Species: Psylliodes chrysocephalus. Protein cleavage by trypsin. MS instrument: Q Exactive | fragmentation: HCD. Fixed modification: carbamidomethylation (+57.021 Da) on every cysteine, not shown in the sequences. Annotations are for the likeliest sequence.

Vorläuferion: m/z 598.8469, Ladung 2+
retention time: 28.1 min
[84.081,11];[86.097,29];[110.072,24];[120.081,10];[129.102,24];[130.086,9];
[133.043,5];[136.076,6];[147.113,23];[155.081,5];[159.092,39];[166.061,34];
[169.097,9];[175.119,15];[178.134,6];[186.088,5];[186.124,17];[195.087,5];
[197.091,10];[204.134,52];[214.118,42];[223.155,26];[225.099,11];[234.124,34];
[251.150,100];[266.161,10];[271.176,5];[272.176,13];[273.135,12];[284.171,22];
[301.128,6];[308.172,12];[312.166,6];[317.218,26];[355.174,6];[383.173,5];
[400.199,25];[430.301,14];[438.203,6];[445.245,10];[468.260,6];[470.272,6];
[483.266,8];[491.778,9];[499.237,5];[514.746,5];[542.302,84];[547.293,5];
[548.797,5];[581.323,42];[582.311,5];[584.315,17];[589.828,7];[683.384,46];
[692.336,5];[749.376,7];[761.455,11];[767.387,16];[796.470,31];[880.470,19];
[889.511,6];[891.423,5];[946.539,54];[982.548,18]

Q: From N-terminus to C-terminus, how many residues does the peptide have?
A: It has 11 residues.

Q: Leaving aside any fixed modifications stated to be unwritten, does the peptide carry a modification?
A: The answer is no.

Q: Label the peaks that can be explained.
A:
imm. K-NH3 84.081
imm. L/I 86.097
imm. H 110.072
y1-H2O 129.102
y1-NH3 130.086
y1 147.113
int GQ 186.088
y2-H2O 186.124
int HG 195.087
y2 204.134
a2 223.155
b2 251.150
b3 308.172
y3 317.218
y4 430.301
int MTVL 445.245
y10²⁺ 542.302
b7-H2O 749.376
y7 761.455
b7 767.387
b8 880.470
y8 889.511
y9 946.539

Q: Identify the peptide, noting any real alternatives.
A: LHGQMTVLLGK (99%)

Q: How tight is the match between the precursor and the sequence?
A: The calculated m/z equals 598.8446; accordingly, the error equals +3.8 ppm.

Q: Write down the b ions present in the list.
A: b2, b3, b7 and b8.